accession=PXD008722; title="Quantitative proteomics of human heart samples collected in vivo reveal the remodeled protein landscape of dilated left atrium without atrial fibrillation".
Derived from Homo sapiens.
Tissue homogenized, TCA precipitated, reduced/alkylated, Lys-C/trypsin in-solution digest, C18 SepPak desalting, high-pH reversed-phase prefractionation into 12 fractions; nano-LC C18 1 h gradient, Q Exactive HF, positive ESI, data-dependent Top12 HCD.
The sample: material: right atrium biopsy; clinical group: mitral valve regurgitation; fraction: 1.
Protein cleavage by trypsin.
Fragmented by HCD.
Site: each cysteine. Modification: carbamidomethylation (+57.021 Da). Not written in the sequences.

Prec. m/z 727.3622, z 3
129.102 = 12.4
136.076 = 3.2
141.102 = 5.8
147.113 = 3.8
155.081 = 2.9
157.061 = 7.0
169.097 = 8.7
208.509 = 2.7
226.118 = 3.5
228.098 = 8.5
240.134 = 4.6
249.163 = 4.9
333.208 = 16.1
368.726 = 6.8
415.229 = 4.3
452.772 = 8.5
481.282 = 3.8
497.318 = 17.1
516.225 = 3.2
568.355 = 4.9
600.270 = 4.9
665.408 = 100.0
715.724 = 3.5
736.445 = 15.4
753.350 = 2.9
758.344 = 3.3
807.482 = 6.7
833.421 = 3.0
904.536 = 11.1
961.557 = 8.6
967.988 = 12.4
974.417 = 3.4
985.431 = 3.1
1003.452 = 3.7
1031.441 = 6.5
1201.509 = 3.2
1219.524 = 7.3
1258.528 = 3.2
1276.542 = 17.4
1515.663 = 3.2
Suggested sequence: SSAPATHTSYSEGPAAPAPKPR
Conf.: firm, 99%
Runners-up: -
Elemental formula: C94H146N28O32
Precursor mass error: -0.5 ppm
Backbone bonds with an ion: 11 of 21
Source protein: LIM domain-binding protein 3 (LDB3, O75112)
Species: Homo sapiens
Cleavage: one end was not made by the enzyme
Order taken from the database: S1-A3, P4-T6, H7-T8, S9-Y10, S11-E12, P19-R22
Annotated peaks:
497.318,y4+
249.163,y4++
568.355,y5+
665.408,y6+
333.208,y6++
736.445,y7+
368.726,y7++
807.482,y8+
904.536,y9+
452.772,y9++
961.557,y10+
481.282,y10++
833.421,y16++
967.988,y19++
753.350,b8+
1003.452,b10+
1219.524,b12+
1276.542,b13+
1515.663,b16+
758.344,b16++
157.061,b2-H2O+
228.098,b3-H2O+
985.431,b10-H2O+
1201.509,b12-H2O+
1258.528,b13-H2O+
141.102,internal-AP-CO
155.081,internal-GP
169.097,internal-AP
226.118,internal-GPA
240.134,internal-APA
136.076,imm Y